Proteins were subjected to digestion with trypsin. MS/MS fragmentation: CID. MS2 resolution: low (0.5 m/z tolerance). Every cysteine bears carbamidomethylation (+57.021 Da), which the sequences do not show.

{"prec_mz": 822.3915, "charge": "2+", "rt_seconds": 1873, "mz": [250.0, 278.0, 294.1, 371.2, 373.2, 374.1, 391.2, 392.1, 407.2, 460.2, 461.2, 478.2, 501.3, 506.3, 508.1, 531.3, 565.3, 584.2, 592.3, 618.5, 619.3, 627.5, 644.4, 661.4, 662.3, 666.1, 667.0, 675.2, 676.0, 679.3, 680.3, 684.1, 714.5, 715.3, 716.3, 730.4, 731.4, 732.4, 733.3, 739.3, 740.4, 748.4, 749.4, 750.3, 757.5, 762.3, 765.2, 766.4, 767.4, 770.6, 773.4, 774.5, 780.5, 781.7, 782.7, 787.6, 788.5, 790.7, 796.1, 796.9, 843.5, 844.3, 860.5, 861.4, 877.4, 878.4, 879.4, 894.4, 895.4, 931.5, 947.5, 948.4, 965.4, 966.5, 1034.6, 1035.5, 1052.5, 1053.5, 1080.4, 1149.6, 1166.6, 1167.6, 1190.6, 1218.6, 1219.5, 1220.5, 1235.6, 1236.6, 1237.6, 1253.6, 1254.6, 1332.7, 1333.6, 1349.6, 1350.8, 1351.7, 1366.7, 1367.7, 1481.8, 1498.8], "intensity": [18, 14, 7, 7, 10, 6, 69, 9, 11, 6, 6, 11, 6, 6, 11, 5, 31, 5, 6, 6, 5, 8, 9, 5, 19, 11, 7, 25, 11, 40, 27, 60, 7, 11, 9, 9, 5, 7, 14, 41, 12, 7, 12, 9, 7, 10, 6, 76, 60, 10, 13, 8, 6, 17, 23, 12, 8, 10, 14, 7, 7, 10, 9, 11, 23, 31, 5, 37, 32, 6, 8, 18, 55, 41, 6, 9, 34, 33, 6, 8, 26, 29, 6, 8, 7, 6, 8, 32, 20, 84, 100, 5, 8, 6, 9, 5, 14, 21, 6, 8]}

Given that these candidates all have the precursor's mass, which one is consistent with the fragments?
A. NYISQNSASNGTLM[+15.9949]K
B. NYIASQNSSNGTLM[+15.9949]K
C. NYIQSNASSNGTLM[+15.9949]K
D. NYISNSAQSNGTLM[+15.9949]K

Choice D, NYISNSAQSNGTLM[+15.9949]K.

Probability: 0.99
Peak identities: 294.1 is y2, 407.2 is y3, 565.3 is y5, 766.4 is y7, 894.4 is y8, 965.4 is y9, 1052.5 is y10, 1166.6 is y11, 1253.6 is y12, 627.5 is y12++, 1366.7 is y13, 684.1 is y13++, 278.0 is b2, 391.2 is b3, 478.2 is b4, 592.3 is b5, 878.4 is b8, 748.4 is y7-H2O, 877.4 is y8-NH3, 1035.5 is y10-NH3, 1149.6 is y11-NH3, 1235.6 is y12-H2O, 1236.6 is y12-NH3, 1349.6 is y13-NH3, 373.2 is b3-H2O, 460.2 is b4-H2O, 732.4 is b7-H2O, 733.3 is b7-NH3, 861.4 is b8-NH3, 948.4 is b9-NH3, 1332.7 is b13-H2O, 1333.6 is b13-NH3, 250.0 is a2, 662.3 is b6-NH3 or y6-NH3, 679.3 is y6 or b6, 947.5 is y9-H2O or b9-H2O, 392.1 is b3 M+1, 879.4 is b8 M+1, 966.5 is y9 M+1